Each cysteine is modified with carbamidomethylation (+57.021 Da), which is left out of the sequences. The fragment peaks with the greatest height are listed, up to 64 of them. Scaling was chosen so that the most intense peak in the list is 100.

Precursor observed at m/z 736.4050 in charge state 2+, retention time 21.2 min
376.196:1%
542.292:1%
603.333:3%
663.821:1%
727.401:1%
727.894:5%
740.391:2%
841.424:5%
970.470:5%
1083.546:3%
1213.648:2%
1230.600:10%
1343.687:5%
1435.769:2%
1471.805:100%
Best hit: KIFLETHNISNR - 0.99
PTMs: none; Error: +0.8 ppm; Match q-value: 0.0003; Protein's organism: Flavobacterium johnsoniae; Neutral mass: 1470.795 Da; Peptide ends: one end was not made by the enzyme; Residues whose order the peaks leave open: H7-I9, S10-R12
Fragment matches: 376.196 y3, 727.401 precursor-H2O 2+, 727.894 precursor-NH3 2+, 740.391 y6, 841.424 y7, 970.470 y8, 1083.546 y9, 1230.600 y10, 1343.687 y11, 1471.805 precursor

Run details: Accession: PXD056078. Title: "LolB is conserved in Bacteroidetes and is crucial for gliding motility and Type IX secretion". Sample species: Flavobacterium johnsoniae. Digested with trypsin. The mass spectrometer was timsTOF Pro.